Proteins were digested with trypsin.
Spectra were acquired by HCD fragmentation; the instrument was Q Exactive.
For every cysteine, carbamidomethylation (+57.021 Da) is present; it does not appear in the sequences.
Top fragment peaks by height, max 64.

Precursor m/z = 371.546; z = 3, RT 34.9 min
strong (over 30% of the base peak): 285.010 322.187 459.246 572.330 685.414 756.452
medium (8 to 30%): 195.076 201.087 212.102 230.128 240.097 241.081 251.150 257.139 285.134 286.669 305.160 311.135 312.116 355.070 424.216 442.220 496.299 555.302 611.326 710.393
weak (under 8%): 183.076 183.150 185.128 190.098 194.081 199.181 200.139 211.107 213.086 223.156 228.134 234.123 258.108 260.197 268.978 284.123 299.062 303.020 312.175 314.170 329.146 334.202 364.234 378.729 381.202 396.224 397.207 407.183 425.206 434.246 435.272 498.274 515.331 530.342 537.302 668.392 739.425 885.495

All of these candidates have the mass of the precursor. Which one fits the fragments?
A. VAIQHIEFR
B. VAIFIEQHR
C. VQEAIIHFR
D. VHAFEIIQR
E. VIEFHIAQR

C
Count of matched b and y ions: 2 for A, 1 for B, 11 for C, 0 for D and 1 for E.

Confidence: 99%
Interpreted peaks:
| m/z | ion |
|---|---|
| 459.246 | y3 |
| 572.330 | y4 |
| 322.187 | y2 |
| 756.452 | y6 |
| 685.414 | y5 |
| 230.128 | y3(2+) |
| 442.220 | y3-NH3 |
| 251.150 | internal IH |
| 201.087 | internal EA |
| 285.134 | internal HF |
| 240.097 | internal QE-H2O |
| 305.160 | y2-NH3 |
| 311.135 | internal QEA-H2O |
| 286.669 | y4(2+) |
| 555.302 | y4-NH3 |
| 257.139 | internal HF-CO |
| 885.495 | y7 |
| 228.134 | b2 |
| 329.146 | internal QEA |
| 364.234 | internal IIH |
| 211.107 | b2-NH3 |
| 258.108 | internal QE |
| 498.274 | y8-H2O(2+) |
| 223.156 | internal IH-CO |
| 183.076 | internal EA-H2O |
| 668.392 | y5-NH3 |
| 185.128 | internal AI |
| 434.246 | y7-H2O(2+) |
| 435.272 | internal AIIH |
| 739.425 | y6-NH3 |
| 378.729 | y6(2+) |
| 200.139 | a2 |
| 314.170 | internal EAI |
| 396.224 | b7(2+) |